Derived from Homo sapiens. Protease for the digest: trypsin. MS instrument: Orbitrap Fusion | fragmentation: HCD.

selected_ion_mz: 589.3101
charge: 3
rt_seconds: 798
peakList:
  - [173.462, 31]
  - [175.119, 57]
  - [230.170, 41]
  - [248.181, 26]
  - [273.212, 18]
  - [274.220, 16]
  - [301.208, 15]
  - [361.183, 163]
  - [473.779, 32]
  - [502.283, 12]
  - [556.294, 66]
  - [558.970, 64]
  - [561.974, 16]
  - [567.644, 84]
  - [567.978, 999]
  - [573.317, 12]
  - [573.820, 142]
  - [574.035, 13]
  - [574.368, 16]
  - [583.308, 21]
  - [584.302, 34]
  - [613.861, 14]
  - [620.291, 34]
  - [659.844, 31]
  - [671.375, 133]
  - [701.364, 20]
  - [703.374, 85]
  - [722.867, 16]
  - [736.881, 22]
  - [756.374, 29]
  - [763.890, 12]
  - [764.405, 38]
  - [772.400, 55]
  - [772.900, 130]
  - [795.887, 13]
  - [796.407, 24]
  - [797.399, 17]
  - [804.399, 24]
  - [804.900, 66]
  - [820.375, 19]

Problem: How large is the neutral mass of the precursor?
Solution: Neutral mass = 3 × (m/z − 1.00728) = 1764.908 Da.

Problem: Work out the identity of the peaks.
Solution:
175.119: y1
230.170: whole tag
273.212: a1
301.208: b1
361.183: y3
473.779: y6²⁺
556.294: b4-CH4SO
567.978: precursor-CH4SO³⁺
573.820: y8²⁺
583.308: precursor-H2O³⁺
620.291: b4
659.844: y10²⁺
703.374: b9²⁺
756.374: b6-CH4SO
796.407: b11²⁺
820.375: b6

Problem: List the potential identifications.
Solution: (tmt)-AM(ox)GDAEIK(tmt)DGER (prob. 0.99)